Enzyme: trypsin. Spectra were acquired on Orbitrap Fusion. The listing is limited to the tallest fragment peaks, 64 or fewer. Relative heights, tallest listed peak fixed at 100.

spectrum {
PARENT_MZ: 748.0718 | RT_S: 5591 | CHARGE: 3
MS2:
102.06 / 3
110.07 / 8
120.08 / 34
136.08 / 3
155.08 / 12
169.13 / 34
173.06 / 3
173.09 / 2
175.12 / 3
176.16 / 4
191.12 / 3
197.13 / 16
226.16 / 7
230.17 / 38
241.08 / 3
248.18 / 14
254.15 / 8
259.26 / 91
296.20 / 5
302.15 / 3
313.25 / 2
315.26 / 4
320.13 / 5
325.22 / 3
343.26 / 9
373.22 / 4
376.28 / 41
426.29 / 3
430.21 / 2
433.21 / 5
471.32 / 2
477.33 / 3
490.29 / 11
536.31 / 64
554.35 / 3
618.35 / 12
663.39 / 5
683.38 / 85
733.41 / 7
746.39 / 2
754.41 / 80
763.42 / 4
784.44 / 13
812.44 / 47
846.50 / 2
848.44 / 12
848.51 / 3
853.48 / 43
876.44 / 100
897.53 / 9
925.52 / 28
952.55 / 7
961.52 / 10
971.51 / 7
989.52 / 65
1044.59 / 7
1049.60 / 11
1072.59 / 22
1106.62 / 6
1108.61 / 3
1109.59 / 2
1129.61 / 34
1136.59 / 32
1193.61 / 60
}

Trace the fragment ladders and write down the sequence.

The precursor, m/z 748.0718 with charge state 3+, has neutral mass 2241.194 Da.

We read the y series from the C-terminus, starting from water plus a proton (19.018):
y1 376.28: +357.26 = K(+229.16)
y2 536.31: +160.03 = C(+57.02)
y3 683.38: +147.07 = F
y4 754.41: +71.03 = A
y5 853.48: +99.07 = V
y6 952.55: +99.07 = V
y7 1049.60: +97.05 = P
y8 1106.62: +57.02 = G
Step from the last y ion to MH+: 1135.58 = a gap that this step does not resolve

b ladder, starting at 1.007 for a proton, read from the N-terminus:
b1 343.26: +342.25 = L/I with the terminal +229.16
b2 490.29: +147.03 = M(+15.99)
b3 618.35: +128.06 = Q
b5 876.44: +258.09 = tentatively E + E
b6 989.52: +113.08 = L/I
b7 1136.59: +147.07 = F
b8 1193.61: +57.02 = G

Result: [+229.1629]-LM[+15.9949]Q<258.09>LFGPVVAFC[+57.0215]K[+229.1629], incomplete where a mass is shown. Any L could be I.

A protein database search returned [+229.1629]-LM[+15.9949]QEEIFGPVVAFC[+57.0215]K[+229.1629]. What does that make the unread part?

The gap of 258.09 is EE, calculated 258.085.
Total: 2241.194 Da calculated, 2241.194 Da from the precursor.

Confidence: 99%
Fragment ions:
ion	m/z
immonium E	102.06
immonium F	120.08
internal GP	155.08
internal PV-CO	169.13
internal PV	197.13
cleaved tag	230.17
internal GPV	254.15
internal PVV	296.20
internal FGP	302.15
a1	315.26
b1	343.26
y1	376.28
b2-CH4SO	426.29
b2	490.29
y2	536.31
b3-CH4SO	554.35
b3	618.35
y3	683.38
y4	754.41
b5-CH4SO	812.44
a5	848.44
y5	853.48
b5	876.44
b6-CH4SO	925.52
y6	952.55
a6	961.52
b6-H2O	971.51
b6	989.52
y7	1049.60
b7-CH4SO	1072.59
y8	1106.62
b8-CH4SO	1129.61
b7	1136.59
b8	1193.61